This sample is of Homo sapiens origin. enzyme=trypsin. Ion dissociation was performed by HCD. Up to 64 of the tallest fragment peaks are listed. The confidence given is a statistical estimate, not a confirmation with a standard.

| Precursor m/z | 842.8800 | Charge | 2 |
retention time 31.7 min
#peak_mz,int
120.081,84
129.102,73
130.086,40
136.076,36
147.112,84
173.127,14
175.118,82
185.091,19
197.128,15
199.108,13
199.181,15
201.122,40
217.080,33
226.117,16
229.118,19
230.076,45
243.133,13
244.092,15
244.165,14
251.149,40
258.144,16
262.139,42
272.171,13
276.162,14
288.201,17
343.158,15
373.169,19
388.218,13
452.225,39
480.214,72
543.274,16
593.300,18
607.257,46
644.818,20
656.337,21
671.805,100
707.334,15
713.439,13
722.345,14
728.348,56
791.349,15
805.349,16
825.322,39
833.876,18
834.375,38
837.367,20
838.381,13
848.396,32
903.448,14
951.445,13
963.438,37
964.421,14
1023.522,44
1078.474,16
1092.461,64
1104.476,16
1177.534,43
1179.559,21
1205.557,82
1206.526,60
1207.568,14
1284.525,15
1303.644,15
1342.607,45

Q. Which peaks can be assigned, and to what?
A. 129.102 (y1-H2O); 130.086 (y1-NH3); 147.112 (y1); 201.122 (int. DL-CO); 217.080 (int. TD); 229.118 (int. DL); 230.076 (b2); 243.133 (int. LE); 251.149 (int. LH); 262.139 (y2); 343.158 (b3); 373.169 (y3-H2O); 452.225 (a4); 480.214 (b4); 593.300 (b5); 607.257 (y5); 671.805 (y11²⁺); 722.345 (b6); 728.348 (y12²⁺); 833.876 (prec-H2O²⁺); 834.375 (prec-NH3²⁺); 837.367 (b7); 848.396 (y7); 963.438 (y8); 1092.461 (y9); 1179.559 (b10); 1205.557 (y10); 1342.607 (y11)

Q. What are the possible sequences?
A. NDLHLEDIQTDEDK - near certain, 99%